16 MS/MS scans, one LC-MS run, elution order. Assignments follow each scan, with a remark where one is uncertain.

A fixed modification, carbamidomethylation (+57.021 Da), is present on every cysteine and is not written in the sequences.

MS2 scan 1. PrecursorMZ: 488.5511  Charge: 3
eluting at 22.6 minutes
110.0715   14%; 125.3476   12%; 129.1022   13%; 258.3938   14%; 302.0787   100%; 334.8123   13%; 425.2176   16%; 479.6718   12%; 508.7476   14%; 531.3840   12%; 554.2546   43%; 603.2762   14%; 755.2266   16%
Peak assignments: 554.2546 -> y4+; 425.2176 -> y3+; 110.0715 -> immonium H; 603.2762 -> y10++
Best candidate: EEHGDDKVESYR - 90%
Molecular formula: C60H90N18O25
Backbone bonds with an ion: 3 of 11
Observed mass: 1462.631 Da
Order taken from the database: H3-V8, S10-R12

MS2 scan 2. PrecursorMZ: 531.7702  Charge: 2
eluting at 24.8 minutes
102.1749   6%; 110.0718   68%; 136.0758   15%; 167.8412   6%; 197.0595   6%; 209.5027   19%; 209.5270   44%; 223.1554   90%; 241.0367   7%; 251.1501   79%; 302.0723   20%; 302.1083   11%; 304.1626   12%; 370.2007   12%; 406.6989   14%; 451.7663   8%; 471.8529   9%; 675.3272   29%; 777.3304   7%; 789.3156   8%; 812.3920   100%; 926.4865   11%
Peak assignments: 812.3920 -> y6+; 223.1554 -> a2+; 251.1501 -> b2+; 110.0718 -> immonium H; 675.3272 -> y5+; 406.6989 -> y6++; 304.1626 -> y2+; 370.2007 -> b3-H2O+
Best candidate: HIHLEEER - 90%
Molecular formula: C45H71N15O15
Backbone bonds with an ion: 3 of 7
Observed mass: 1061.526 Da
Order taken from the database: H1-I2, L4-E6, E7-R8

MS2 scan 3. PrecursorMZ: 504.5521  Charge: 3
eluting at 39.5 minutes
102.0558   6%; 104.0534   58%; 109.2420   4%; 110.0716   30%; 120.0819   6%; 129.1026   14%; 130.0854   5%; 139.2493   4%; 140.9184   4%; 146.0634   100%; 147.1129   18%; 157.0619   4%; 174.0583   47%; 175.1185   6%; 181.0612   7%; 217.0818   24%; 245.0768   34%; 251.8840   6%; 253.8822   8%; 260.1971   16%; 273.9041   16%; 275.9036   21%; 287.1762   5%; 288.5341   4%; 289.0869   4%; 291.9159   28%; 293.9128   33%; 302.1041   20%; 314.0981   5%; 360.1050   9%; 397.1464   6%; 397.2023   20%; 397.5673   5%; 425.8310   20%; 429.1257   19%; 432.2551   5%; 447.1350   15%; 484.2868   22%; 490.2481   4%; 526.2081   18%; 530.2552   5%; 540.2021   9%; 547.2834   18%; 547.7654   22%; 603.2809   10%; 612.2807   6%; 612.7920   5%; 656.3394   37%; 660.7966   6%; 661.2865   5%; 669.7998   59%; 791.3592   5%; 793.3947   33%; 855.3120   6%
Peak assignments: 146.0634 -> a1+; 669.7998 -> y12++; 104.0534 -> immonium M; 174.0583 -> b1+; 656.3394 -> y6+; 245.0768 -> internal DE; 793.3947 -> y7+; 110.0716 -> immonium H; 217.0818 -> internal DE-CO; 484.2868 -> y4+; 547.7654 -> y10++; 397.2023 -> y7++; 147.1129 -> y1+; 260.1971 -> y2+; 447.1350 -> internal DEDS; 129.1026 -> y1-H2O+; 603.2809 -> y11-H2O++; 360.1050 -> internal DED; 102.0558 -> immonium E; 397.1464 -> internal HGDS; 660.7966 -> y12-H2O++; 612.2807 -> y11++; 130.0854 -> y1-NH3+; 661.2865 -> y12-NH3++; 289.0869 -> b2+; 490.2481 -> y9++
Best candidate: (+42.01)-MDEDSVHGDSHLK - 99%
Molecular formula: C61H94N18O25S
Backbone bonds with an ion: 9 of 12
Observed mass: 1510.634 Da
Order taken from the database: S5-V6, G8-D9, S10-H11

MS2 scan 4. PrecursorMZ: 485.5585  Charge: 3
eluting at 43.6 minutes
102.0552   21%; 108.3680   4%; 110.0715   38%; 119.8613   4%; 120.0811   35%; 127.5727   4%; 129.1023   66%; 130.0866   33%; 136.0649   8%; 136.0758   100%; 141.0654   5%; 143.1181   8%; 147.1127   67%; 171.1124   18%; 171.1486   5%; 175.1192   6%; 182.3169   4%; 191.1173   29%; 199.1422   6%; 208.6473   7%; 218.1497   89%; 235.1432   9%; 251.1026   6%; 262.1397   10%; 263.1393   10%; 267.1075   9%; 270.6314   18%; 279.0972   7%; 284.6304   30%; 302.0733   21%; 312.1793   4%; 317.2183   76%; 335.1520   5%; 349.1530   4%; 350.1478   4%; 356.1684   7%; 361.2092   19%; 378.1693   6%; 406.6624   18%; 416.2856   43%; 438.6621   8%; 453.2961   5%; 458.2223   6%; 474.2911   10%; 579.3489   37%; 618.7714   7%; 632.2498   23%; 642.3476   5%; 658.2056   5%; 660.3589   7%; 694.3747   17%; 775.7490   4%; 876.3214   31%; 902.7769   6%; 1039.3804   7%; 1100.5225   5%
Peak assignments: 136.0758 -> immonium Y; 218.1497 -> y2+; 317.2183 -> y3+; 147.1127 -> y1+; 129.1023 -> y1-H2O+; 416.2856 -> y4+; 110.0715 -> immonium H; 579.3489 -> y5+; 120.0811 -> immonium F; 130.0866 -> y1-NH3+; 876.3214 -> b7+; 191.1173 -> a2+; 632.2498 -> b5+; 102.0552 -> immonium E; 171.1124 -> internal VA; 694.3747 -> y6+; 263.1393 -> internal YV; 235.1432 -> internal YV-CO; 267.1075 -> internal HE; 143.1181 -> internal VA-CO; 438.6621 -> b7++; 208.6473 -> y4++; 1039.3804 -> b8+; 356.1684 -> b3+; 279.0972 -> internal DY; 251.1026 -> internal DY-CO; 199.1422 -> internal VV; 171.1486 -> internal VV-CO
Best candidate: AFHEM(+15.99)EDYVVAK - 99%
Molecular formula: C65H95N15O21S
Backbone bonds with an ion: 8 of 11
Observed mass: 1453.654 Da
Order taken from the database: A1-H3, E4-M5

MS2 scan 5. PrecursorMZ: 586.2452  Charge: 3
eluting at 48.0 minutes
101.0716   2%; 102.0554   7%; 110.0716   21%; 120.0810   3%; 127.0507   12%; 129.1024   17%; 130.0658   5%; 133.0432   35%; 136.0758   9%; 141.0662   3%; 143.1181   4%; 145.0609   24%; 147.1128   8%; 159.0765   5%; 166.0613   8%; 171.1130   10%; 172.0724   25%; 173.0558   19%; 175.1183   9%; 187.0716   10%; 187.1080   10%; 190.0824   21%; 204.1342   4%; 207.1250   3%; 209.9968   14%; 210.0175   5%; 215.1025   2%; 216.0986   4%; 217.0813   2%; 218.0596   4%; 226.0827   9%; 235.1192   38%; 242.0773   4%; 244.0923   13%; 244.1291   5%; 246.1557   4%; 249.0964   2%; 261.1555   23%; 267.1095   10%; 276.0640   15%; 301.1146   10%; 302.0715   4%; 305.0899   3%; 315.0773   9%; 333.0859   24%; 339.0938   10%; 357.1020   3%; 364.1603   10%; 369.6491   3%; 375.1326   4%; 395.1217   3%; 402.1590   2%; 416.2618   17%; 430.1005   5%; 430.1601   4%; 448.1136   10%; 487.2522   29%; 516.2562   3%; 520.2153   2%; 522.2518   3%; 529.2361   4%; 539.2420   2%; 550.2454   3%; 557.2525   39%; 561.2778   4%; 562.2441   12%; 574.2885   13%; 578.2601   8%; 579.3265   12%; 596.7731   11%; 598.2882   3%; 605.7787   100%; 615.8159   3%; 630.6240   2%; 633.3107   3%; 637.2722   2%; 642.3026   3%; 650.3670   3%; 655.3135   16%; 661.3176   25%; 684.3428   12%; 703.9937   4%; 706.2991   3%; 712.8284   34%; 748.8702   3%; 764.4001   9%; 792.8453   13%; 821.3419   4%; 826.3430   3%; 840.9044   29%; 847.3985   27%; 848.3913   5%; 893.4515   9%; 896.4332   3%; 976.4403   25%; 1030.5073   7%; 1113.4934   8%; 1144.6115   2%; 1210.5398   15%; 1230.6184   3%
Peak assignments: 605.7787 -> y11++; 557.2525 -> y10++; 235.1192 -> internal PH; 133.0432 -> immonium C(cam); 712.8284 -> y13++; 487.2522 -> y5+; 847.3985 -> y8+; 976.4403 -> y9+; 661.3176 -> y7+; 145.0609 -> a2+; 333.0859 -> b3+; 261.1555 -> y3+; 110.0716 -> immonium H; 173.0558 -> b2+; 129.1024 -> y1-H2O+; 655.3135 -> y12++; 1210.5398 -> y11+; 276.0640 -> internal CD; 574.2885 -> y6+; 244.0923 -> internal EGG; 792.8453 -> y14++; 596.7731 -> y11-H2O++; 364.1603 -> internal PHE; 267.1095 -> internal HE; 187.0716 -> internal EG; 448.1136 -> b4+; 187.1080 -> y2-NH3+; 315.0773 -> b3-H2O+; 226.0827 -> internal EGG-H2O; 147.1128 -> y1+; 1113.4934 -> y10+; 102.0554 -> immonium E; 159.0765 -> internal EG-CO; 430.1005 -> b4-H2O+; 244.1291 -> y5++; 375.1326 -> internal CDV; 821.3419 -> y15++; 204.1342 -> y2+; 218.0596 -> internal GC; 550.2454 -> internal PHEW; 207.1250 -> internal PH-CO; 305.0899 -> a3+; 215.1025 -> internal DV; 249.0964 -> internal HE-H2O; 637.2722 -> internal PHEWS
Best candidate: DGCDVPHEWSSPEGGK - 99%
Molecular formula: C73H105N21O28S
Backbone bonds with an ion: 14 of 15
Observed mass: 1755.714 Da
Order taken from the database: P12-E13

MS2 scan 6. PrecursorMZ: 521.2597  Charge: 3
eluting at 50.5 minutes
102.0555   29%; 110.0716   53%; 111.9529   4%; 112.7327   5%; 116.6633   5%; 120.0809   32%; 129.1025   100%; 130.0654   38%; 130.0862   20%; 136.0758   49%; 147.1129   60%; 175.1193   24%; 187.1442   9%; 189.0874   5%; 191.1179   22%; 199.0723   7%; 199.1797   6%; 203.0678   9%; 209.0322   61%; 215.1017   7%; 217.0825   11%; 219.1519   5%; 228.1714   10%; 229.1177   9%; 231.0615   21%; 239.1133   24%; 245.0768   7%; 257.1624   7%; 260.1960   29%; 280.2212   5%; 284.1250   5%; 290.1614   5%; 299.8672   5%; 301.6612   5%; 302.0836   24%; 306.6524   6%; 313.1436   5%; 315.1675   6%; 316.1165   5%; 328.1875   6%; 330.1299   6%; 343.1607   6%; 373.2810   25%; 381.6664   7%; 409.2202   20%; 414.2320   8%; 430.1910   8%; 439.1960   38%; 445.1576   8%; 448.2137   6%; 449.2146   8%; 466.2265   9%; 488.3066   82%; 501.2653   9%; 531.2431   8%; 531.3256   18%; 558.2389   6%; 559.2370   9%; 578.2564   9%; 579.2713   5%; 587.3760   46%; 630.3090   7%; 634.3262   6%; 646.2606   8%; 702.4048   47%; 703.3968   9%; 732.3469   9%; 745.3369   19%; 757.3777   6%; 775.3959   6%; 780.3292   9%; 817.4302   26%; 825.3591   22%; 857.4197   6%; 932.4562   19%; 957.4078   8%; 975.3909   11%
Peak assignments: 129.1025 -> y1-H2O+; 488.3066 -> y4+; 147.1129 -> y1+; 702.4048 -> y6+; 587.3760 -> y5+; 102.0555 -> immonium E; 260.1960 -> y2+; 817.4302 -> y7+; 373.2810 -> y3+; 409.2202 -> y7++; 130.0862 -> y1-NH3+; 745.3369 -> b7+; 932.4562 -> y8+; 975.3909 -> b9+; 228.1714 -> b2+; 187.1442 -> y3++; 501.2653 -> b5+; 445.1576 -> internal DDDV; 414.2320 -> b4+; 630.3090 -> b6+; 330.1299 -> internal DDV; 306.6524 -> b6-H2O++; 328.1875 -> internal VDL; 315.1675 -> internal KGE
Best candidate: VKGESEDDDVDLIK - 99%
Molecular formula: C65H108N16O28
Backbone bonds with an ion: 11 of 13
Observed mass: 1560.757 Da
Order taken from the database: V1-K2, G3-E4

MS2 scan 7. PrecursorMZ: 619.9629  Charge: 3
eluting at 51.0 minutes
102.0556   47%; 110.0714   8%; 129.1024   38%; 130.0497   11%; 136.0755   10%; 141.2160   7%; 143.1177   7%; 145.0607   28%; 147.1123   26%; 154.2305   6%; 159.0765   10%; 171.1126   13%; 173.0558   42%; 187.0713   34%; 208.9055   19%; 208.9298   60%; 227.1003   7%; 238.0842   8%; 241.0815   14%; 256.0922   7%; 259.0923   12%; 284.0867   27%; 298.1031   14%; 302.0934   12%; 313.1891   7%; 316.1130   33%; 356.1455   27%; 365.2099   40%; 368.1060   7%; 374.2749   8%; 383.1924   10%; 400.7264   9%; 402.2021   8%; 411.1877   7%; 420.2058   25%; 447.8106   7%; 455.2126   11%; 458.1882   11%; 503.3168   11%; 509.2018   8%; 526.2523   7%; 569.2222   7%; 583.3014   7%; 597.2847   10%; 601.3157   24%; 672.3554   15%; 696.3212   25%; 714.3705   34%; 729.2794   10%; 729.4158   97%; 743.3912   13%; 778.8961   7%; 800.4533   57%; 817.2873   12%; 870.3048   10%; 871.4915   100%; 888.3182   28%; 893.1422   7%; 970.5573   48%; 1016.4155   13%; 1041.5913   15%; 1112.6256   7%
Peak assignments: 871.4915 -> y8+; 729.4158 -> y6+; 800.4533 -> y7+; 970.5573 -> y9+; 102.0556 -> immonium E; 173.0558 -> b2+; 365.2099 -> y6++; 129.1024 -> y1-H2O+; 714.3705 -> y14++; 187.0713 -> internal GE; 316.1130 -> internal GEE; 145.0607 -> a2+; 888.3182 -> b9+; 284.0867 -> b3-H2O+; 356.1455 -> internal PEE; 147.1123 -> y1+; 1041.5913 -> y10+; 298.1031 -> internal GEE-H2O; 241.0815 -> internal EE-H2O; 171.1126 -> internal AV; 302.0934 -> b3+; 259.0923 -> internal EE; 817.2873 -> b8+; 503.3168 -> y4+; 455.2126 -> internal PEEV; 159.0765 -> internal GE-CO; 870.3048 -> b9-H2O+; 400.7264 -> y7++; 374.2749 -> y3+; 227.1003 -> internal PE; 778.8961 -> y15++; 1112.6256 -> y11+; 313.1891 -> internal AAVA; 143.1177 -> internal AV-CO
Best candidate: DGEEGEEAAVAAPEEVKK - 99%
Molecular formula: C77H124N20O33
Backbone bonds with an ion: 12 of 17
Observed mass: 1856.867 Da
Order taken from the database: D1-G2, G5-E7, P13-E14, V16-K17

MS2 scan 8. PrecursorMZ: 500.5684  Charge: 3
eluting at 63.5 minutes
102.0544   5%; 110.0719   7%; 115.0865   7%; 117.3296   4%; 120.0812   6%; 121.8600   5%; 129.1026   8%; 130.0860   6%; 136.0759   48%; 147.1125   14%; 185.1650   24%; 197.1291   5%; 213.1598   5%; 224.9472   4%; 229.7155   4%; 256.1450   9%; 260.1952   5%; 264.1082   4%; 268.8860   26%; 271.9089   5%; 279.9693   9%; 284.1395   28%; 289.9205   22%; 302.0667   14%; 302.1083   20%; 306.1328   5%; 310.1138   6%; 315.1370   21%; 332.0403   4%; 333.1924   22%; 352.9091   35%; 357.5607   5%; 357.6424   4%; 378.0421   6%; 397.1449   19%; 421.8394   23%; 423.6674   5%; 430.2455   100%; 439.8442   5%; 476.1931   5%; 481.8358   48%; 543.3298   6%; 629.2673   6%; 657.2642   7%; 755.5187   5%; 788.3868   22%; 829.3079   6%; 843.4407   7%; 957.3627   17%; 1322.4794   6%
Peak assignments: 430.2455 -> y3+; 136.0759 -> immonium Y; 333.1924 -> y2+; 397.1449 -> b4+; 957.3627 -> b9+; 147.1125 -> y1+; 129.1026 -> y1-H2O+; 110.0719 -> immonium H; 657.2642 -> b6+; 843.4407 -> y7+; 629.2673 -> a6+; 310.1138 -> b3+; 543.3298 -> y4+; 130.0860 -> y1-NH3+; 829.3079 -> b8+; 476.1931 -> b5-H2O+; 357.6424 -> b7++
Best candidate: DGHSPYGDQIPWK - 99%
Molecular formula: C68H94N18O21
Backbone bonds with an ion: 9 of 12
Observed mass: 1498.683 Da
Order taken from the database: D1-H3, P5-Y6

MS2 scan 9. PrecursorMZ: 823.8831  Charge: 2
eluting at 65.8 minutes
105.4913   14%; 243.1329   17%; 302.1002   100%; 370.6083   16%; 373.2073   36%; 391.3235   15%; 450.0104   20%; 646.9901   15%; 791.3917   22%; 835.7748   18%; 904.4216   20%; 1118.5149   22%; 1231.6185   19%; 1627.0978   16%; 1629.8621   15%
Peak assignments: 302.1002 -> internal EDG; 373.2073 -> y3+; 1118.5149 -> y10+; 904.4216 -> y8+
Best candidate: EGQTLDVVEDGMPEK - 60%; anything else - 40%
Observed mass: 1645.752 Da

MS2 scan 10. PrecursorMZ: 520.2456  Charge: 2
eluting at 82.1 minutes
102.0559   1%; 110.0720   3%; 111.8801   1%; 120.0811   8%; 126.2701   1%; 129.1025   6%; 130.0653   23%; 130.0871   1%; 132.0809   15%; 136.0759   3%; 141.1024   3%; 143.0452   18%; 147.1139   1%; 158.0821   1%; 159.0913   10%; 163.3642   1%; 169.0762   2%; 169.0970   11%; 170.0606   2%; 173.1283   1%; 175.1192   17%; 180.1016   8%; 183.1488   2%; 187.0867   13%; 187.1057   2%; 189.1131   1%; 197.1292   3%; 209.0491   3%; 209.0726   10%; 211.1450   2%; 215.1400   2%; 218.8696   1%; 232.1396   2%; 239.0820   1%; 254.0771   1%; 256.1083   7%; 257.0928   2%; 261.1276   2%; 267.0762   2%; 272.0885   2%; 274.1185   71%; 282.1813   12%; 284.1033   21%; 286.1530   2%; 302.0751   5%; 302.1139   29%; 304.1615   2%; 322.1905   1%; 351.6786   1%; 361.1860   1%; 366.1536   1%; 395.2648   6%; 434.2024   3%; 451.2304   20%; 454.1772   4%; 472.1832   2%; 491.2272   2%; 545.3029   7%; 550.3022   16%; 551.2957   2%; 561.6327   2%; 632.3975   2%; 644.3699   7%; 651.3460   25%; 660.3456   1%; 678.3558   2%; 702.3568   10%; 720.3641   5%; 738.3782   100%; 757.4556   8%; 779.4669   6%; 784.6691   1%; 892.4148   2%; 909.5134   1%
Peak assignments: 738.3782 -> y6+; 274.1185 -> a2+; 302.1139 -> b2+; 651.3460 -> y5+; 284.1033 -> b2-H2O+; 451.2304 -> y3+; 175.1192 -> y1+; 550.3022 -> y4+; 159.0913 -> immonium W; 120.0811 -> immonium F; 720.3641 -> y6-H2O+; 434.2024 -> y3-NH3+; 304.1615 -> y2+; 472.1832 -> b4-H2O+; 286.1530 -> y2-H2O+; 102.0559 -> immonium E
Best candidate: DWSTVFER - 99%
Molecular formula: C47H66N12O15
Backbone bonds with an ion: 6 of 7
Observed mass: 1038.477 Da
Order taken from the database: D1-W2

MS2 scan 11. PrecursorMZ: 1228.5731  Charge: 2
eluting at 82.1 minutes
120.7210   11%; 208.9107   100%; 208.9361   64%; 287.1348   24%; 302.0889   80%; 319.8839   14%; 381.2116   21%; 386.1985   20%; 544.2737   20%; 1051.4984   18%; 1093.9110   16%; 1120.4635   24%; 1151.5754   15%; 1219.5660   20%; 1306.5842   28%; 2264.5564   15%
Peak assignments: 1306.5842 -> y12+; 287.1348 -> b4+; 1120.4635 -> y10+; 381.2116 -> y3+; 544.2737 -> y4+; 1219.5660 -> y11+; 386.1985 -> b5+; 1051.4984 -> b10+
Best candidate: SGAAVLNDHWVSVTSGSEDYSFK - 90%
Molecular formula: C108H158N28O38
Backbone bonds with an ion: 8 of 22
Observed mass: 2455.132 Da
Order taken from the database: S1-A4, L6-W10, T14-D19, S21-K23

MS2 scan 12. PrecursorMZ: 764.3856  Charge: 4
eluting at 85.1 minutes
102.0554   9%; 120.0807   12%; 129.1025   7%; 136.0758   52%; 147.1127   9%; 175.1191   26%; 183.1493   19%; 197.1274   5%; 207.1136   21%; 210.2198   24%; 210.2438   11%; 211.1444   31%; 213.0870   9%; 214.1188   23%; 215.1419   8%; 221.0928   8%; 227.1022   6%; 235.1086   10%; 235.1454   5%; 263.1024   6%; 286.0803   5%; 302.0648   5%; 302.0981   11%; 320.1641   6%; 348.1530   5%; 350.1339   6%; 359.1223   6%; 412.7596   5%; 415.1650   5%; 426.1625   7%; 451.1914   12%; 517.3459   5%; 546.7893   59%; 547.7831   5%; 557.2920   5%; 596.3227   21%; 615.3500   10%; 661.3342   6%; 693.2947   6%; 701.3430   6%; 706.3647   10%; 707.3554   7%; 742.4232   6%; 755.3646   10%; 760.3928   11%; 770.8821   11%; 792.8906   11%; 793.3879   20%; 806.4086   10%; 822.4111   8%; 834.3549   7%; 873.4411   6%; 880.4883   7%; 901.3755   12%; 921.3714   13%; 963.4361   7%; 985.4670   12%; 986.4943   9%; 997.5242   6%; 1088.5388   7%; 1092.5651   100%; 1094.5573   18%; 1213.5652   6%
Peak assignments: 1092.5651 -> y9+; 546.7893 -> y9++; 136.0758 -> immonium Y; 211.1444 -> b2+; 175.1191 -> y1+; 207.1136 -> internal YA-CO; 596.3227 -> y10++; 183.1493 -> a2+; 120.0807 -> immonium F; 985.4670 -> y17++; 770.8821 -> y13++; 235.1086 -> internal YA; 706.3647 -> y12++; 806.4086 -> y14++; 213.0870 -> internal PD; 102.0554 -> immonium E; 221.0928 -> internal GY; 822.4111 -> b15++; 880.4883 -> y7+; 359.1223 -> internal DNE; 350.1339 -> internal EGY; 742.4232 -> b7+; 517.3459 -> y4+; 197.1274 -> internal VP
Best candidate: IPPPHLSPFVDNEAEGYVPDYAETIKR - 90%
Molecular formula: C140H208N34O43
Backbone bonds with an ion: 11 of 26
Observed mass: 3053.513 Da
Order taken from the database: I1-P2, P3-S7, P8-V10, D11-E13, G16-Y17, P19-D20, Y21-E23, T24-K26

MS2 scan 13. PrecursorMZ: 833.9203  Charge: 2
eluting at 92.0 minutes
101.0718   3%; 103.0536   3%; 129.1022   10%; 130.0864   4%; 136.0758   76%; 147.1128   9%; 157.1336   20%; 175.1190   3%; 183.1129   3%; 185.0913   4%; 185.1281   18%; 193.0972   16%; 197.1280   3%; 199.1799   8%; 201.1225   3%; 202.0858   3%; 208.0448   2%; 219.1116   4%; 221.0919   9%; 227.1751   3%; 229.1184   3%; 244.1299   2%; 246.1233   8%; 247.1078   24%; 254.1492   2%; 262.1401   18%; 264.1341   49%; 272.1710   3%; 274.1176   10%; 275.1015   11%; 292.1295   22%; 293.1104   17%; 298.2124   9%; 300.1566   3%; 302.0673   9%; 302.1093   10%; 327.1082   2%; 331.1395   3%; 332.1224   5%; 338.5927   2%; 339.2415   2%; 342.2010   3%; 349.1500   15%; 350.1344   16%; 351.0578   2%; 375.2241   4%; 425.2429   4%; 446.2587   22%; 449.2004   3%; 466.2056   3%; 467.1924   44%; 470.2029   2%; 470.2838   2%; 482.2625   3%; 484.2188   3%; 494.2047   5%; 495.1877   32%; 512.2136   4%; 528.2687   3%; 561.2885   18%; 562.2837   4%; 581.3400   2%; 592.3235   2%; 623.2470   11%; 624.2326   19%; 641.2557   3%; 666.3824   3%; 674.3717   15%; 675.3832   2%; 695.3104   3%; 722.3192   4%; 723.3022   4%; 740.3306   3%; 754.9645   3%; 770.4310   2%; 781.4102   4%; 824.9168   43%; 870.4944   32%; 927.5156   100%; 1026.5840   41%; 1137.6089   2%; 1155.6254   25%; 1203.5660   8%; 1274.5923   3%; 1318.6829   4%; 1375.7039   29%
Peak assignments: 927.5156 -> y9+; 136.0758 -> immonium Y; 264.1341 -> a2+; 824.9168 -> p-H2O++; 1026.5840 -> y10+; 870.4944 -> y8+; 495.1877 -> b4-NH3+; 1375.7039 -> y13+; 1155.6254 -> y11+; 292.1295 -> b2+; 446.2587 -> y4+; 157.1336 -> internal AL-CO; 624.2326 -> b5-NH3+; 561.2885 -> y5+; 185.1281 -> internal AL; 262.1401 -> y2+; 193.0972 -> internal YG-CO; 350.1344 -> internal GYE; 349.1500 -> b3+; 674.3717 -> y6+; 275.1015 -> b2-NH3+; 623.2470 -> b5-H2O+; 129.1022 -> y1-H2O+; 274.1176 -> b2-H2O+; 147.1128 -> y1+; 221.0919 -> internal YG; 1203.5660 -> b11-H2O+; 494.2047 -> b4-H2O+; 332.1224 -> b3-NH3+; 375.2241 -> y3+; 722.3192 -> b6-H2O+; 1318.6829 -> y12+; 512.2136 -> b4+; 130.0864 -> y1-NH3+; 425.2429 -> internal PVLD; 723.3022 -> b6-NH3+; 484.2188 -> a4+; 449.2004 -> internal GYEV; 740.3306 -> b6+; 641.2557 -> b5+; 201.1225 -> internal EV-CO; 331.1395 -> b3-H2O+; 197.1280 -> internal PV; 300.1566 -> internal LDA; 229.1184 -> internal EV; 101.0718 -> a1+; 254.1492 -> internal VGP; 1137.6089 -> y11-H2O+; 244.1299 -> y2-H2O+
Best candidate: QYGYEVGPVLDALDK - 99%
Molecular formula: C76H115N17O25
Backbone bonds with an ion: 12 of 14
Observed mass: 1665.826 Da
Order taken from the database: Q1-Y2, P8-V9

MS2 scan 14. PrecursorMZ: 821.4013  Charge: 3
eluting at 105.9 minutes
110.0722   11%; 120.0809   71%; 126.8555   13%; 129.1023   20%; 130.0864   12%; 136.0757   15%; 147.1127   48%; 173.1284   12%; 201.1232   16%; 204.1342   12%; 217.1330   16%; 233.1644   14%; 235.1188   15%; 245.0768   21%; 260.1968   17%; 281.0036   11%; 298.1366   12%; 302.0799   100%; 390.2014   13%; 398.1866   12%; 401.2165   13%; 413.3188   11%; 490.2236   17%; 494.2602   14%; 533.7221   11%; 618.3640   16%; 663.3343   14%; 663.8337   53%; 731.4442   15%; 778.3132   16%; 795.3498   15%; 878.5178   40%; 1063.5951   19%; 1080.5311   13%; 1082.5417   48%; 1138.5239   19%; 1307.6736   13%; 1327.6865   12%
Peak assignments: 120.0809 -> immonium F; 147.1127 -> y1+; 878.5178 -> y7+; 129.1023 -> y1-H2O+; 1063.5951 -> y9+; 490.2236 -> b8-H2O++; 260.1968 -> y2+; 618.3640 -> y5+; 731.4442 -> y6+; 235.1188 -> b2+; 1307.6736 -> y11+; 398.1866 -> b6++; 130.0864 -> y1-NH3+; 110.0722 -> immonium H
Best candidate: HPWNIM(+15.99)TTSADEGQFLNMLIK - 90%
Molecular formula: C109H168N28O33S2
Backbone bonds with an ion: 9 of 20
Observed mass: 2461.182 Da
Order taken from the database: H1-P2, W3-M6, T7-A10, D11-E12, G13-Q14, N17-L19

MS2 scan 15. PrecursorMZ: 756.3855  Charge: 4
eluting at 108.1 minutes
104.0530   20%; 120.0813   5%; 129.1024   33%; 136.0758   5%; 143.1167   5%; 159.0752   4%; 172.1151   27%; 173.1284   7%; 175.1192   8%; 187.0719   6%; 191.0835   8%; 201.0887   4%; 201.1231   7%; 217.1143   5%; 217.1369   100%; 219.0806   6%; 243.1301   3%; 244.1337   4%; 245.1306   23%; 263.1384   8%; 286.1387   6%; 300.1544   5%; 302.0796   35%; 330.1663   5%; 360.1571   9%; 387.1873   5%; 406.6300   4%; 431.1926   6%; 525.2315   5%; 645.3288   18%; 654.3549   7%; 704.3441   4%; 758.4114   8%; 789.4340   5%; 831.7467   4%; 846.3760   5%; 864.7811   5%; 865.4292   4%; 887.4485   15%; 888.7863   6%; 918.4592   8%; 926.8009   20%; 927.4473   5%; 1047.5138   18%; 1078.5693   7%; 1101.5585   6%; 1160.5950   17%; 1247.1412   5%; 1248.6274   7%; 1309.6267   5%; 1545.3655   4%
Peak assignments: 217.1369 -> a2+; 245.1306 -> b2+; 926.8009 -> y24+++; 104.0530 -> immonium M; 1047.5138 -> y8+; 1160.5950 -> y9+; 360.1571 -> b3+; 918.4592 -> y7+; 175.1192 -> y1+; 263.1384 -> internal VY; 201.1231 -> internal VT; 173.1284 -> internal VT-CO; 286.1387 -> internal DAV; 187.0719 -> internal DA; 431.1926 -> b4+; 136.0758 -> immonium Y; 864.7811 -> y22+++; 300.1544 -> internal IDA; 1247.1412 -> y21++; 387.1873 -> internal DAVT; 330.1663 -> y5-NH3++; 789.4340 -> y6+; 831.7467 -> y21+++; 159.0752 -> internal DA-CO
Best candidate: MIDAVTSDEDKVAPVYKLEEICDLLR - 90%
Molecular formula: C131H216N32O45S2
Backbone bonds with an ion: 9 of 25
Observed mass: 3021.513 Da
Order taken from the database: M1-I2, T6-K17, I21-L25

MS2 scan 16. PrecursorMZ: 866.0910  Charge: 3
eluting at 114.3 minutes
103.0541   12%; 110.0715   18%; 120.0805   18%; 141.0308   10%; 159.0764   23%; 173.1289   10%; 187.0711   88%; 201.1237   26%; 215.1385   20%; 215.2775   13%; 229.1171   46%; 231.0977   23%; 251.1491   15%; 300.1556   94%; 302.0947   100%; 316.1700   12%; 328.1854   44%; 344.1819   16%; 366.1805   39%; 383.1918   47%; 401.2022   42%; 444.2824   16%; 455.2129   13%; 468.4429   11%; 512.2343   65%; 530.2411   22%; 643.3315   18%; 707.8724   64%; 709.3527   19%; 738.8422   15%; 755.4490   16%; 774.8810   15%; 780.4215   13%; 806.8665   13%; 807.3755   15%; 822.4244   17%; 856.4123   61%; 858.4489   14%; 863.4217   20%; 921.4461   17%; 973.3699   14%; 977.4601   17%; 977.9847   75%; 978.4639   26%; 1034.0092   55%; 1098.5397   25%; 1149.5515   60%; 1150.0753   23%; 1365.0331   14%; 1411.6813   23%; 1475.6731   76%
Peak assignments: 300.1556 -> b3+; 187.0711 -> b2+; 1475.6731 -> y13+; 512.2343 -> b5-H2O+; 856.4123 -> y8+; 1034.0092 -> y18++; 383.1918 -> b4-H2O+; 229.1171 -> internal ID; 401.2022 -> b4+; 201.1237 -> internal ID-CO; 1098.5397 -> y19++; 231.0977 -> internal TE; 1411.6813 -> y13-CH4SO+; 159.0764 -> a2+; 530.2411 -> b5+; 863.4217 -> y15++; 215.1385 -> internal LT; 709.3527 -> y7+; 643.3315 -> b6+; 120.0805 -> immonium F; 110.0715 -> immonium H; 977.4601 -> y17++; 344.1819 -> internal LTE; 738.8422 -> b13-H2O++; 807.3755 -> y14++ 13C; 251.1491 -> internal IH; 806.8665 -> y14++
Best candidate: DALTEIIDIHPEM(+15.99)FVFSSTTGTR - 90%
Molecular formula: C114H178N28O39S
Backbone bonds with an ion: 10 of 22
Observed mass: 2595.251 Da
Order taken from the database: D1-A2, I7-D8, P11-V15, S17-R23

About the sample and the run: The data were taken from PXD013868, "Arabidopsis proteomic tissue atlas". Organism(s): Arabidopsis thaliana. The sample: strain: Columbia-0; genotype: wild type. Protease: trypsin. For these measurements the instrument was Q Exactive HF and fragmentation was done by HCD.